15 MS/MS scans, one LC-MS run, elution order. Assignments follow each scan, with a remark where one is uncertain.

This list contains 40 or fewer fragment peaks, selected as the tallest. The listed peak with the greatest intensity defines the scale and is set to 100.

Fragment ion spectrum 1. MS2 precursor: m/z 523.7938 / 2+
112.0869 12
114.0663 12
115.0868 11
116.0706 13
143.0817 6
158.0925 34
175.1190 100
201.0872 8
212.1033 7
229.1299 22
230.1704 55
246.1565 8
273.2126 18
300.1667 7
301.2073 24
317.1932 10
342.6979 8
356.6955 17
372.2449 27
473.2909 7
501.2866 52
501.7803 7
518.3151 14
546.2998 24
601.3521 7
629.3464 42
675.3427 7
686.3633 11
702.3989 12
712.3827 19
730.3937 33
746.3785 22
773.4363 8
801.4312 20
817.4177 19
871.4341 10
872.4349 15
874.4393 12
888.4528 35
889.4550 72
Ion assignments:
175.12  y1 +R
246.16  y2 +A
317.19  y3 +A
546.30  y5 +QT
675.34  y6 +E
746.38  y7 +A
301.21  b1 +(+229.16)-A
372.24  b2 +A
501.29  b3 +E
629.35  b4 +Q
730.39  b5 +T
801.43  b6 +A
158.09  y1-NH3
229.13  y2-NH3
300.17  y3-NH3
712.38  b5-H2O
273.21  a1
473.29  a3
601.35  a4
702.40  a5
773.44  a6
115.09  int(AA-CO)
143.08  int(AA)
201.09  int(AE)
112.09  R-NH3 immonium
230.17  tag ion
Rank 1: (+229.16)-AAEQTAAR
Probability correct: 99%
Close rivals: -
Cleavages seen: 7 of 7 | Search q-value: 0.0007 | From protein: Exosome complex component 10 (EXOSC10, Q01780) | Residues: 743-750 | Species: Homo sapiens

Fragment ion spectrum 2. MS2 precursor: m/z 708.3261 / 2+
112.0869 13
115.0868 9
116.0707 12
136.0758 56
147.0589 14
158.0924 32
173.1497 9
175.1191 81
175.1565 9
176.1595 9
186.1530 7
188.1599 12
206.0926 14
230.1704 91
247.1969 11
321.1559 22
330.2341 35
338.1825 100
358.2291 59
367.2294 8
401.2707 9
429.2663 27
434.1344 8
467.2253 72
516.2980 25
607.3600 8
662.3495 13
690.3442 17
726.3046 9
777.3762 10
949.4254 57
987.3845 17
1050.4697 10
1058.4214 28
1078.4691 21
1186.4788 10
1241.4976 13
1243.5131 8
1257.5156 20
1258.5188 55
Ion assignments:
175.12  y1 +R
338.18  y2 +Y
467.23  y3 +E
726.30  y6 +SGD
987.38  y8 +SC[+71.0371]
1058.42  y9 +A
358.23  b1 +[+229.1629]-Q
429.27  b2 +A
516.30  b3 +S
690.34  b4 +C[+71.0371]
777.38  b5 +S
949.43  b7 +GD
1078.47  b8 +E
158.09  y1-NH3
321.16  y2-NH3
330.23  a1
401.27  a2
662.35  a4
1050.47  a8
434.13  int(C[+71.0371]SGD)
112.09  R-NH3 immonium
136.08  Y immonium
230.17  tag ion
Rank 1: [+229.1629]-QASC[+71.0371]SGDEYR
Probability correct: 90%
Close rivals: -
From protein: Phosphoacetylglucosamine mutase (PGM3, O95394) | Residues: 197-206 | Species: Homo sapiens

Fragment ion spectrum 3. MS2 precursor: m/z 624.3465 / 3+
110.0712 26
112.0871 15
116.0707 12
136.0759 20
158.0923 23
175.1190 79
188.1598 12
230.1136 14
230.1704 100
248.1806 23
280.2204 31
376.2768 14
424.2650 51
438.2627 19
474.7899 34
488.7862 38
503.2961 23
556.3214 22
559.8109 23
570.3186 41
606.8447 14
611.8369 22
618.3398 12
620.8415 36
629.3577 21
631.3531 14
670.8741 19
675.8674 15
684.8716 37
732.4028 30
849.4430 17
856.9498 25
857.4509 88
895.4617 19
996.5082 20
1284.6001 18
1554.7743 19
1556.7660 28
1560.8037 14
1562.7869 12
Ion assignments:
175.12  y1 +R
503.30  y4 +VQT
631.35  y5 +Q
732.40  y6 +T
895.46  y7 +Y
996.51  y8 +T
1284.60  y10 +NC[+71.0371]
438.26  b3^2 +[+229.1629]-K[+229.1629]NC[+71.0371]
488.79  b4^2 +T
570.32  b5^2 +Y
620.84  b6^2 +T
684.87  b7^2 +Q
158.09  y1-NH3
611.84  b6-H2O^2
675.87  b7-H2O^2
618.34  parent-H2O^3
230.11  int(TQ)
112.09  R-NH3 immonium
136.08  Y immonium
230.17  tag ion
Rank 1: [+229.1629]-K[+229.1629]NC[+71.0371]TYTQVQTR
Probability correct: 90%
Close rivals: -

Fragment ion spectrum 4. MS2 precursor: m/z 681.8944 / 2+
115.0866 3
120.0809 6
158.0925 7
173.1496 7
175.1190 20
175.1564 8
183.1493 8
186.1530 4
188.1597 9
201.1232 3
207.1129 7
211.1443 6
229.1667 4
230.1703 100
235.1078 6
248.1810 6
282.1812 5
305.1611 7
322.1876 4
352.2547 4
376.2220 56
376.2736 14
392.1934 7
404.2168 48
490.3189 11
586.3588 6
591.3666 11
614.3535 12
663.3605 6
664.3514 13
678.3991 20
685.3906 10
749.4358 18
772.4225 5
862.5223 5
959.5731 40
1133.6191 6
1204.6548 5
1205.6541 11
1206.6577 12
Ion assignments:
376.27  y1 +K[+229.1629]
490.32  y2 +N
591.37  y3 +T
678.40  y4 +S
749.44  y5 +A
862.52  y6 +L
959.57  y7 +P
404.22  b1 +[+229.1629]-C[+71.0371]
614.35  b3 +PL
685.39  b4 +A
772.42  b5 +S
376.22  a1
586.36  a3
183.15  int(PL-CO)
211.14  int(PL)
282.18  int(PLA)
230.17  tag ion
Rank 1: [+229.1629]-C[+71.0371]PLASTNK[+229.1629]
Probability correct: 90%
Close rivals: -
From protein: Protein POLR1D, isoform 2 (POLR1D, P0DPB5) | Residues: 37-44 | Species: Homo sapiens

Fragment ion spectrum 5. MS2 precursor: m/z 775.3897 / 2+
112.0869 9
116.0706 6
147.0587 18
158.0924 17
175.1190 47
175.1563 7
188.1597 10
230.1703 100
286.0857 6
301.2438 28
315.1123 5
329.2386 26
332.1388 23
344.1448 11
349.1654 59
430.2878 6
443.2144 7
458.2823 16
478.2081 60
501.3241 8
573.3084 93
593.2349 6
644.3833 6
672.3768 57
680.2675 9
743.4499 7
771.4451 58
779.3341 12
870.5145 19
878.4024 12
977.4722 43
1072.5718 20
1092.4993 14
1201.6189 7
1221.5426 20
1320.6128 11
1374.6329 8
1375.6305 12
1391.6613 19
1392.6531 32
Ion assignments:
175.12  y1 +R
349.17  y2 +C[+71.0371]
478.21  y3 +E
593.23  y4 +D
680.27  y5 +S
779.33  y6 +V
878.40  y7 +V
977.47  y8 +V
1092.50  y9 +D
1221.54  y10 +E
329.24  b1 +[+229.1629]-V
458.28  b2 +E
573.31  b3 +D
672.38  b4 +V
771.45  b5 +V
870.51  b6 +V
1072.57  b8 +SD
1201.62  b9 +E
158.09  y1-NH3
332.14  y2-NH3
301.24  a1
430.29  a2
644.38  a4
743.45  a5
344.14  int(EDV)
443.21  int(EDVV)
112.09  R-NH3 immonium
230.17  tag ion
Rank 1: [+229.1629]-VEDVVVSDEC[+71.0371]R
Probability correct: 90%
Close rivals: -
From protein: Glucosamine 6-phosphate N-acetyltransferase (GNPNAT1, Q96EK6) | Residues: 119-129 | Species: Homo sapiens

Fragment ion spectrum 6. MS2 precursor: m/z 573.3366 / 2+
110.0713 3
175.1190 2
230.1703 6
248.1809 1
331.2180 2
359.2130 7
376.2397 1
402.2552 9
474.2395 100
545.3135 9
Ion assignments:
175.12  y1 +R
230.17  tag ion
Rank 1: (+229.16)-QWQSVIR
Probability correct: 60%
Close rivals: (+229.16)-TAGVQERR (prob. 5%)
Another sequence also explains some of the peaks.

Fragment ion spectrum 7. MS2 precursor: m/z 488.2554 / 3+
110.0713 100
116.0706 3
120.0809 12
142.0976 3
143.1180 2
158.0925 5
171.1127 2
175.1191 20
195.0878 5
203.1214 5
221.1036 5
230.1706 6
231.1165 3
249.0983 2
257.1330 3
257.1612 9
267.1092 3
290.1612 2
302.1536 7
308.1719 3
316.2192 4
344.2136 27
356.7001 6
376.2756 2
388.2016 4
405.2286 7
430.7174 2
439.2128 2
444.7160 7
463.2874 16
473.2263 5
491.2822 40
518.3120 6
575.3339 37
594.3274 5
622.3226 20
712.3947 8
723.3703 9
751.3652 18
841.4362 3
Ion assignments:
175.12  y1 +R
405.23  y3 +MV
518.31  y4 +L
575.33  y5 +G
712.39  y6 +H
356.70  y6^2
841.44  y7 +E
344.21  b1 +(+229.16)-N
491.28  b2 +F
622.32  b3 +M
751.37  b4 +E
444.72  b5^2 +H
473.23  b6^2 +G
158.09  y1-NH3
257.16  y2-NH3
388.20  y3-NH3
316.22  a1
463.29  a2
594.33  a3
723.37  a4
143.12  int(GL-CO)
171.11  int(GL)
195.09  int(HG)
203.12  int(MV-CO)
231.12  int(MV)
249.10  int(EH-H2O)
267.11  int(EH)
302.15  int(GLM)
308.17  int(HGL)
439.21  int(HGLM)
110.07  H immonium
120.08  F immonium
230.17  tag ion
Rank 1: (+229.16)-NFMEHGLMVR
Probability correct: 99%
Close rivals: -
Cleavages seen: 8 of 9 | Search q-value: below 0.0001 | From protein: UV radiation resistance-associated gene protein (UVRAG, Q9P2Y5) | Residues: 456-465 | Species: Homo sapiens

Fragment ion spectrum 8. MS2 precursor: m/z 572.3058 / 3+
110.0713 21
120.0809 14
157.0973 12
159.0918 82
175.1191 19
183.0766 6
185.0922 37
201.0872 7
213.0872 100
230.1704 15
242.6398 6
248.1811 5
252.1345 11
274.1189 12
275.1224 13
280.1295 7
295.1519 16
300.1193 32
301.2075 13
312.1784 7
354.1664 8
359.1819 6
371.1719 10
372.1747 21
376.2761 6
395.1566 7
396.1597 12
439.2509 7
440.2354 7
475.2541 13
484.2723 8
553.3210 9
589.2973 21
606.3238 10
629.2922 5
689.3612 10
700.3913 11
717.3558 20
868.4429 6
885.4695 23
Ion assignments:
175.12  y1 +R
312.18  y2 +H
440.24  y3 +Q
553.32  y4 +L
700.39  y5 +F
885.47  y7 +GQ
301.21  b1 +[+229.1629]-A
475.25  b2 +C[+71.0371]
589.30  b3 +N
717.36  b4 +Q
295.15  y2-NH3
868.44  y7-NH3
689.36  a4
110.07  H immonium
120.08  F immonium
230.17  tag ion
Rank 1: [+229.1629]-AC[+71.0371]NQLGQFLQHR
Probability correct: 90%
Close rivals: -

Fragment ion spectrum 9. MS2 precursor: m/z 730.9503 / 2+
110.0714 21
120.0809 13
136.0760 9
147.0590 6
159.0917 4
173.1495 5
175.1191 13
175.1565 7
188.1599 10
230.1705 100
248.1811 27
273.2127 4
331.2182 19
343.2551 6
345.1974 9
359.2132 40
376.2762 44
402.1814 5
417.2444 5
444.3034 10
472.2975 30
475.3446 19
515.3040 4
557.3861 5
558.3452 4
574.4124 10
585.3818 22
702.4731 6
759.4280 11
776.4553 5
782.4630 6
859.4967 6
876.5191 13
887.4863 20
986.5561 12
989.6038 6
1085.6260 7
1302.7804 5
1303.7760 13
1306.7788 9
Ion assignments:
376.28  y1 +K[+229.1629]
475.34  y2 +V
574.41  y3 +V
702.47  y4 +Q
876.52  y5 +C[+71.0371]
989.60  y6 +L
359.21  b1 +[+229.1629]-E
472.30  b2 +L
585.38  b3 +L
759.43  b4 +C[+71.0371]
887.49  b5 +Q
986.56  b6 +V
1085.63  b7 +V
859.50  y5-NH3
331.22  a1
444.30  a2
557.39  a3
402.18  int(C[+71.0371]QV)
230.17  tag ion
Rank 1: [+229.1629]-ELLC[+71.0371]QVVK[+229.1629]
Probability correct: 90%
Close rivals: -
From protein: Ubinuclein-1 (UBN1, Q9NPG3) | Residues: 521-528 | Species: Homo sapiens

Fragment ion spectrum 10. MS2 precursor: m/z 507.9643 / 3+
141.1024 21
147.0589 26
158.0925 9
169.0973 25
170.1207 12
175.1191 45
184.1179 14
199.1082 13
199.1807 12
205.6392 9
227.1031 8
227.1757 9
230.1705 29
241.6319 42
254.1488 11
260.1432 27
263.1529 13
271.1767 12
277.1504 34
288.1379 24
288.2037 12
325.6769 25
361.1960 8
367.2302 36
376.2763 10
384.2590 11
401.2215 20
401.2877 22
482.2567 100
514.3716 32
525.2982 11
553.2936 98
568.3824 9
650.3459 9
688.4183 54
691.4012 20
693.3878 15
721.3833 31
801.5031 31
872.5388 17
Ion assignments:
175.12  y1 +R
288.20  y2 +L
401.29  y3 +L
514.37  y4 +L
688.42  y5 +C[+71.0371]
801.50  y6 +L
872.54  y7 +A
367.23  b1 +[+229.1629]-H
184.12  b1^2
482.26  b2 +D
241.63  b2^2
553.29  b3 +A
277.15  b3^2
650.35  b4 +P
325.68  b4^2
721.38  b5 +A
361.20  b5^2
158.09  y1-NH3
271.18  y2-NH3
384.26  y3-NH3
525.30  a3
693.39  a5
141.10  int(AP-CO)
169.10  int(AP)
199.18  int(LL-CO)
227.18  int(LL)
260.14  int(LC[+71.0371]-CO)
288.14  int(LC[+71.0371])
401.22  int(LC[+71.0371]L)
230.17  tag ion
Rank 1: [+229.1629]-HDAPALC[+71.0371]LLLR
Probability correct: 90%
Close rivals: -
From protein: NF-kappa-B inhibitor-like protein 1 (NFKBIL1, Q9UBC1) | Residues: 76-86 | Species: Homo sapiens

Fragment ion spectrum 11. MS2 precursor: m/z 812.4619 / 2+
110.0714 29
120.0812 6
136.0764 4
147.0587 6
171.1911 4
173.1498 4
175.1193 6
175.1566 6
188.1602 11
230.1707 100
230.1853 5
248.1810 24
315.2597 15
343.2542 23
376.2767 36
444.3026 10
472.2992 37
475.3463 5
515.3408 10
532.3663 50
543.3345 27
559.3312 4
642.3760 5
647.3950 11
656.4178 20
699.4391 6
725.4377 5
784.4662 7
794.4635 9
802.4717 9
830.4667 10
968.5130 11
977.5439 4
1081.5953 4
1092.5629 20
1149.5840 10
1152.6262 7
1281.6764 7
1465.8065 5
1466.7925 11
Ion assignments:
376.28  y1 +K[+229.1629]
475.35  y2 +V
532.37  y3 +G
647.40  y4 +D
794.46  y5 +F
968.51  y6 +C[+71.0371]
1081.60  y7 +L
1152.63  y8 +A
1281.68  y9 +E
343.25  b1 +[+229.1629]-L
472.30  b2 +E
543.33  b3 +A
656.42  b4 +L
830.47  b5 +C[+71.0371]
977.54  b6 +F
1092.56  b7 +D
1149.58  b8 +G
315.26  a1
444.30  a2
515.34  a3
802.47  a5
120.08  F immonium
230.17  tag ion
Rank 1: [+229.1629]-LEALC[+71.0371]FDGVK[+229.1629]
Probability correct: 90%
Close rivals: -
From protein: Eukaryotic translation initiation factor 1A, Y-chromosomal (EIF1AY, O14602) | Residues: 47-56 | Species: Homo sapiens

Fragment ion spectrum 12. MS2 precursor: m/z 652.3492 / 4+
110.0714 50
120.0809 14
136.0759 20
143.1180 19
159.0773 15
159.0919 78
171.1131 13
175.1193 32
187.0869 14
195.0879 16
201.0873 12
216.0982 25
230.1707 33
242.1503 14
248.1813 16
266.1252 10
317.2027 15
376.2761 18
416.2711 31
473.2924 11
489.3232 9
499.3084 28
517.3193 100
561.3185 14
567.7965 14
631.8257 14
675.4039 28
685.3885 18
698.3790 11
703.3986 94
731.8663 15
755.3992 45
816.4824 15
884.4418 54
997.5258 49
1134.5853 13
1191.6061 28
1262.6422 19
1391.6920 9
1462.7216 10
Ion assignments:
175.12  y1 +R
561.32  y4 +C[+71.0371]LV
698.38  y5 +H
755.40  y6 +G
884.44  y7 +E
997.53  y8 +L
1134.59  y9 +H
567.80  y9^2
1191.61  y10 +G
1262.64  y11 +A
631.83  y11^2
1391.69  y12 +E
1462.72  y13 +A
731.87  y13^2
317.20  b1 +[+229.1629]-S
416.27  b2 +V
517.32  b3 +T
703.40  b4 +W
816.48  b5 +I
499.31  b3-H2O
685.39  b4-H2O
489.32  a3
675.40  a4
143.12  int(GL-CO)
159.08  int(SA)
171.11  int(GL)
195.09  int(GH)
201.09  int(AE)
216.10  int(SAG)
242.15  int(AGL)
266.13  int(AGH)
110.07  H immonium
159.09  W immonium
230.17  tag ion
Rank 1: [+229.1629]-SVTWISAGLAEAGHLEGHC[+71.0371]LVR
Probability correct: 90%
Close rivals: -
From protein: F-box only protein 22 (FBXO22, Q8NEZ5) | Residues: 65-86 | Species: Homo sapiens

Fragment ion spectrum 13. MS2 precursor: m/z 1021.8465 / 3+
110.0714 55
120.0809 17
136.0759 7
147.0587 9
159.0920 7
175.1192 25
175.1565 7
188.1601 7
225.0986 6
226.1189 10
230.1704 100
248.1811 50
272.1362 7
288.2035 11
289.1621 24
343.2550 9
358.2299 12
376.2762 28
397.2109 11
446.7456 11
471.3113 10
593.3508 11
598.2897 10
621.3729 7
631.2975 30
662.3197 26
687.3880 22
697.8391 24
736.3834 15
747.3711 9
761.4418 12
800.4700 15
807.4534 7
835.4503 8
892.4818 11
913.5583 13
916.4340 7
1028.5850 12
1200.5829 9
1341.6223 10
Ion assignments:
175.12  y1 +R
631.30  y5
916.43  y8 +IGD
1200.58  y11 +GNI
397.21  b5^2
892.48  b6 +V
446.75  b6^2
598.29  b8^2 +C[+71.0371]E
662.32  b9^2 +Q
697.84  b10^2 +A
747.37  b11^2 +V
110.07  H immonium
159.09  W immonium
230.17  tag ion
Rank 1: [+229.1629]-SPHQNVC[+71.0371]EQAVWALGNIIGDGPQC[+71.0371]R
Probability correct: 90%
Close rivals: -

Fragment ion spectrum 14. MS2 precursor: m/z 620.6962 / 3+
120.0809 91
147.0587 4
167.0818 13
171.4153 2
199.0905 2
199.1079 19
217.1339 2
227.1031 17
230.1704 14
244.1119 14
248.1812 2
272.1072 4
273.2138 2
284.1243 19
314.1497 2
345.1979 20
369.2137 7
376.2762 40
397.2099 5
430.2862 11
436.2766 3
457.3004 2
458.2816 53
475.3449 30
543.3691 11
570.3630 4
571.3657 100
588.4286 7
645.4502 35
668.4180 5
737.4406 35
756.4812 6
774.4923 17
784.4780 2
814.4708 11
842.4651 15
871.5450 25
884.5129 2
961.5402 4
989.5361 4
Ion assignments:
376.28  y1 +K[+229.1629]
475.34  y2 +V
588.43  y3 +L
645.45  y4 +G
774.49  y5 +E
871.55  y6 +P
436.28  y6^2
345.20  b1 +[+229.1629]-D
458.28  b2 +L
571.37  b3 +L
668.42  b4 +P
842.47  b5 +C[+71.0371]
989.54  b6 +F
756.48  y5-H2O
430.29  a2
543.37  a3
814.47  a5
961.54  a6
199.11  int(PE-CO)
227.10  int(PE)
244.11  int(PC[+71.0371]-CO)
272.11  int(PC[+71.0371])
284.12  int(PEG)
397.21  int(PEGL)
120.08  F immonium
230.17  tag ion
Rank 1: [+229.1629]-DLLPC[+71.0371]FPEGLVK[+229.1629]
Probability correct: 90%
Close rivals: -
From protein: RRP12-like protein (RRP12, Q5JTH9) | Residues: 313-324 | Species: Homo sapiens

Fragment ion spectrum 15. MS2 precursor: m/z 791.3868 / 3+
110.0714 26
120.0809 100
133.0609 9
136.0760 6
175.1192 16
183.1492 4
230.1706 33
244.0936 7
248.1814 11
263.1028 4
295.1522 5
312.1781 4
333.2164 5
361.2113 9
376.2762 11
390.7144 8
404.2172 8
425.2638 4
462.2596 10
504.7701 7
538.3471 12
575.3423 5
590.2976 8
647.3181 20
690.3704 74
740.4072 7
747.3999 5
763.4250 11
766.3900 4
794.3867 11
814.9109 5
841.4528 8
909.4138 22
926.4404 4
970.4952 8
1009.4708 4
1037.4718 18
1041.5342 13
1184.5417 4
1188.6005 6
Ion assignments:
175.12  y1 +R
312.18  y2 +H
425.26  y3 +L
538.35  y4 +I
740.41  y6 +SD
841.45  y7 +T
970.50  y8 +E
1041.53  y9 +A
1188.60  y10 +F
404.22  b1 +[+229.1629]-C[+71.0371]
590.30  b2 +W
647.32  b3 +G
794.39  b4 +F
909.41  b5 +D
1037.47  b6 +Q
1184.54  b7 +F
295.15  y2-NH3
766.39  a4
1009.47  a6
244.09  int(DQ)
263.10  int(FD)
110.07  H immonium
120.08  F immonium
230.17  tag ion
Rank 1: [+229.1629]-C[+71.0371]WGFDQFFAETSDILHR
Probability correct: 90%
Close rivals: -
From protein: Serine/threonine-protein kinase TBK1 (TBK1, Q9UHD2) | Residues: 292-308 | Species: Homo sapiens

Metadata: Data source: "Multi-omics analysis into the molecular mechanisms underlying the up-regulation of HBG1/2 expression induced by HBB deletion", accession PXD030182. organism=Homo sapiens. Cleavage enzyme: trypsin. Instrument used: LTQ Orbitrap. Fragmentation used: HCD.